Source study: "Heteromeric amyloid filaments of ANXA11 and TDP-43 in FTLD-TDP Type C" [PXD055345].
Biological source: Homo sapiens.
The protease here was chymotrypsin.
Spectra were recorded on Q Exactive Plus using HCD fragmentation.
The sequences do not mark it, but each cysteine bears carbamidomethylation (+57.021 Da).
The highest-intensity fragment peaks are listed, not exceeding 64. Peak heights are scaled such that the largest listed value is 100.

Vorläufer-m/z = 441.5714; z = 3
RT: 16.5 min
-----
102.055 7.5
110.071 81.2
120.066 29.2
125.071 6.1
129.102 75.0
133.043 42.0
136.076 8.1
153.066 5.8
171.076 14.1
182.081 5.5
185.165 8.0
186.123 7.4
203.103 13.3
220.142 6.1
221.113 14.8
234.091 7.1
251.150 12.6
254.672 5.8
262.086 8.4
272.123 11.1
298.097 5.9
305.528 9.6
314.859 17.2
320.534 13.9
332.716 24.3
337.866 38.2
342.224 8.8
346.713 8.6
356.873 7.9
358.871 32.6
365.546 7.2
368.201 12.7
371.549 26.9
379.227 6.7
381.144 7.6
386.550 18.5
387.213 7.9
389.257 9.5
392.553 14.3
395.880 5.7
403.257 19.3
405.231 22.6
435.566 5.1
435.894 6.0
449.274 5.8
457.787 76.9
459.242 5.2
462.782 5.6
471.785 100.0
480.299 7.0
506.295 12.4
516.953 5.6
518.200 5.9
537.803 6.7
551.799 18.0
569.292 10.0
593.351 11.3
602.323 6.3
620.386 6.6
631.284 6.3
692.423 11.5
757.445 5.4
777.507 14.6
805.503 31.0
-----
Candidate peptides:
1) GKRPPGVLHCTT - 99%
Mods: only the fixed ones
Error: -0.1 ppm
Share of listed intensity explained: 45%
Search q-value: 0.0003
Protein match: 2',3'-cyclic-nucleotide 3'-phosphodiesterase (CNP, P09543)
Organism: Homo sapiens
Residues the ladder does not order: G1-K2, P5-G6
Labelled peaks: 102.055 = y1-H2O, 110.071 = imm. H, 120.066 = y1, 133.043 = imm. C(cam), 186.123 = b2, 203.103 = y2-H2O, 220.142 = b4²⁺, 221.113 = y2, 342.224 = b3, 346.713 = b7²⁺, 381.144 = y3, 403.257 = b8²⁺, 435.566 = prec-H2O³⁺, 435.894 = prec-NH3³⁺, 462.782 = b9-H2O²⁺, 471.785 = b9²⁺, 518.200 = y4, 551.799 = b10²⁺, 569.292 = y10²⁺, 593.351 = b6, 602.323 = b11²⁺, 631.284 = y5, 692.423 = b7, 777.507 = a8, 805.503 = b8